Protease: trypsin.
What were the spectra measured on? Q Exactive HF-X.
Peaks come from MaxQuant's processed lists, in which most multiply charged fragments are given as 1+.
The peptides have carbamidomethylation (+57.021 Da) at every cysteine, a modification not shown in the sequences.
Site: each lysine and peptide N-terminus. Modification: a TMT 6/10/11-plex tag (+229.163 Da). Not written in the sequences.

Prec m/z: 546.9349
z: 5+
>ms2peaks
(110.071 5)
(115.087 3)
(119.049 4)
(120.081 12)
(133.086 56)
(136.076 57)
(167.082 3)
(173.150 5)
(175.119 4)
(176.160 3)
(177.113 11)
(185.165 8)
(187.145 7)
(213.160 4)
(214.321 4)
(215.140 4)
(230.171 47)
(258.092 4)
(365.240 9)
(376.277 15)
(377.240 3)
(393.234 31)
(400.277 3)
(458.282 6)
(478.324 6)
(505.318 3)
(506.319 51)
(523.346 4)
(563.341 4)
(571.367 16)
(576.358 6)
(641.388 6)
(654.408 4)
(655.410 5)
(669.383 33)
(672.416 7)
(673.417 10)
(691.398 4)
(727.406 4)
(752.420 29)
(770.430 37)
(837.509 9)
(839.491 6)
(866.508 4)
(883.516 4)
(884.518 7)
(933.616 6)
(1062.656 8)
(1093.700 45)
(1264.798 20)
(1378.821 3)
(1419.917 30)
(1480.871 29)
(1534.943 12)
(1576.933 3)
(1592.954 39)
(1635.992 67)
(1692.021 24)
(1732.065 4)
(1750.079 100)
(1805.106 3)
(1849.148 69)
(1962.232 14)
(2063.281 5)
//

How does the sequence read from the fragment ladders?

A neutral mass of 2729.638 Da follows from the precursor at m/z 546.9349 with charge 5+.

y ions: C-terminus first, starting mass water plus a proton (19.018):
y1 376.277: +357.259 = K(+229.16)
y2 505.318: +129.041 = E
y3 576.358: +71.040 = A
y4 933.616: +357.258 = K(+229.16)
y5 1062.656: +129.040 = E
y6 1419.917: +357.261 = K(+229.16)
y7 1534.943: +115.026 = D
y8 1635.992: +101.049 = T
Last y ion to whole peptide (MH+): 1094.65 = an open gap

b series, read from the N-terminus, starting from a proton (1.007):
b1 393.234: +392.227 = Y with the terminal +229.16
b2 506.319: +113.085 = L/I
b3 669.383: +163.064 = Y
b4 770.430: +101.047 = T
b5 883.516: +113.086 = L/I

Given the precursor mass, the b ion at 883.516 and the y ion at 1635.992 break bonds that are 212.14 apart: perhaps L/I + V (order unknown)

That gives YLYTL[212.14]TDKEKAEK; these steps do not settle the rest. I and L are not distinguished.

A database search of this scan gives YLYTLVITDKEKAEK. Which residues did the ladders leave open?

212.14 Da is VI, whose residues add up to 212.152.
Total: 2729.639 Da calculated, 2729.638 Da from the precursor.

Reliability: high
Marked peaks: [(376.28, "y1"), (505.32, "y2"), (576.36, "y3"), (933.62, "y4"), (1062.66, "y5"), (1419.92, "y6"), (1534.94, "y7"), (1635.99, "y8"), (654.41, "y11^3"), (393.23, "b1"), (506.32, "b2"), (669.38, "b3"), (770.43, "b4"), (883.52, "b5"), (1732.07, "y9-NH3"), (752.42, "b4-H2O"), (365.24, "a1"), (478.32, "a2"), (641.39, "a3"), (185.17, "internal-LV-CO"), (187.15, "internal-TL-CO"), (213.16, "internal-LV"), (215.14, "internal-TL"), (136.08, "imm(Y)"), (230.17, "whole tag")]